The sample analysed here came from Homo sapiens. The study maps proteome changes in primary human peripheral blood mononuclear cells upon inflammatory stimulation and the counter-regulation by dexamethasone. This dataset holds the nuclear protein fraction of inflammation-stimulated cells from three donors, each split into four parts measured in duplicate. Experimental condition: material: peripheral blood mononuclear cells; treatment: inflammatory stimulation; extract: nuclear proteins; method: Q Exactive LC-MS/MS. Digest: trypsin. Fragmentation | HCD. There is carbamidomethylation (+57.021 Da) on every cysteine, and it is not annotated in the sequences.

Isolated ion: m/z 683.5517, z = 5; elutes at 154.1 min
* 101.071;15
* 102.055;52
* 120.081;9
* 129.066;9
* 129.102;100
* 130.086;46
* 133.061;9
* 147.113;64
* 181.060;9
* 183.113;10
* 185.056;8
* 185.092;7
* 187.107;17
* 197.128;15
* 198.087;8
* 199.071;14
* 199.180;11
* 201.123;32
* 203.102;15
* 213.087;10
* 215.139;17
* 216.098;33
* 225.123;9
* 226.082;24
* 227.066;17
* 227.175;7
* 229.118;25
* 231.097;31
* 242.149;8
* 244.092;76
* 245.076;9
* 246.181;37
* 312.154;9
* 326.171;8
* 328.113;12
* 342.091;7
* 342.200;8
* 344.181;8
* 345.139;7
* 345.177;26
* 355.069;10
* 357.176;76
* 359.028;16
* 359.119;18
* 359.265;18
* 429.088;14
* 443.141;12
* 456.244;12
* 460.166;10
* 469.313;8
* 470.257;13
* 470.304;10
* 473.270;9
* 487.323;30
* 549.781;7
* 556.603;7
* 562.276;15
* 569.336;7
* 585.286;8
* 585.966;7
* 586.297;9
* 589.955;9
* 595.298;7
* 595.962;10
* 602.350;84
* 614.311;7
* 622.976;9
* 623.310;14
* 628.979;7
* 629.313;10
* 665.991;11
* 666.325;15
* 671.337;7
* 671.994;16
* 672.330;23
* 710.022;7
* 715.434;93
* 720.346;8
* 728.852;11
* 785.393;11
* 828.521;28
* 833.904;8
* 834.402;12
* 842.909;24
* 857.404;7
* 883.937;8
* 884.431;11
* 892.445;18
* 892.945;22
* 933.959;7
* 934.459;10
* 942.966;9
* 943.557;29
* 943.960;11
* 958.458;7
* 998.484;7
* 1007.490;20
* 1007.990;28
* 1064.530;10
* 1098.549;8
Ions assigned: 147.113 = y1 +K, 246.181 = y2 +V, 359.265 = y3 +L, 487.323 = y4 +Q, 602.350 = y5 +D, 715.434 = y6 +L, 828.521 = y7 +L, 345.177 = b3 +KTD, 473.270 = b4 +K, 1098.549 = b9, 549.781 = b9++, 671.337 = b11++ +KD, 728.852 = b12++ +D, 785.393 = b13++ +L, 842.909 = b14++ +D, 562.276 = b14+++, 892.445 = b15++ +V, 595.298 = b15+++, 942.966 = b16++ +T, 628.979 = b16+++, 1007.490 = b17++ +E, 671.994 = b17+++, 129.102 = y1-H2O, 130.086 = y1-NH3, 469.313 = y4-H2O, 456.244 = b4-NH3, 720.346 = b12-NH3++, 833.904 = b14-H2O++, 834.402 = b14-NH3++, 883.937 = b15-NH3++, 933.959 = b16-H2O++, 934.459 = b16-NH3++, 998.484 = b17-H2O++, 326.171 = internal TEL-H2O, 342.200 = internal DLL, 344.181 = internal TEL, 345.139 = internal TNE, 357.176 = internal LDQ, 359.119 = internal NED, 460.166 = internal TNED, 470.257 = internal LLDQ, 101.071 = Imm-Q, 102.055 = Imm-E, 629.313 = b16+++ M+1, 672.330 = b17+++ M+1, 884.431 = b15-NH3++ M+1, 892.945 = b15++ M+1, 1007.990 = b17++ M+1
Hits:
1) KTDKPRQEDKDDLDVTELTNEDLLDQLVK (0.99)
Calculated mass: 3412.7209 Da
Source protein: Lamina-associated polypeptide 2, isoform alpha (TMPO, P42166)